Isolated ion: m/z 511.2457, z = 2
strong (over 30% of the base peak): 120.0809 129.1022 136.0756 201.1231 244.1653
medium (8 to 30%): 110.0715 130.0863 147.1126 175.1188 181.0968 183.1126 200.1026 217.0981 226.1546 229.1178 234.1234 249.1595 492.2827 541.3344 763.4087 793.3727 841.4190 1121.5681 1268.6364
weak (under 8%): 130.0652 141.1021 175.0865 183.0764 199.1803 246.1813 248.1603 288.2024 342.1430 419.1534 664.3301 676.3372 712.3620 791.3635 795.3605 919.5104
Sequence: DLEAW(diox)EVK
Confidence in the match: 70%
Competing matches: none of these (30%)
Measured neutral mass: 1020.477 Da
Peak labels: 147.1126 y1; 246.1813 y2; 664.3301 y5; 793.3727 y6; 229.1178 b2; 129.1022 y1-H2O; 130.0863 y1-NH3; 201.1231 a2; 419.1534 int(EAW(diox))

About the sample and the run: Species in the dataset: Spodoptera frugiperda and Trichoplusia ni. The protein sample was treated with trypsin for digestion. The software merged each recognised isotope cluster into one peak at charge 1.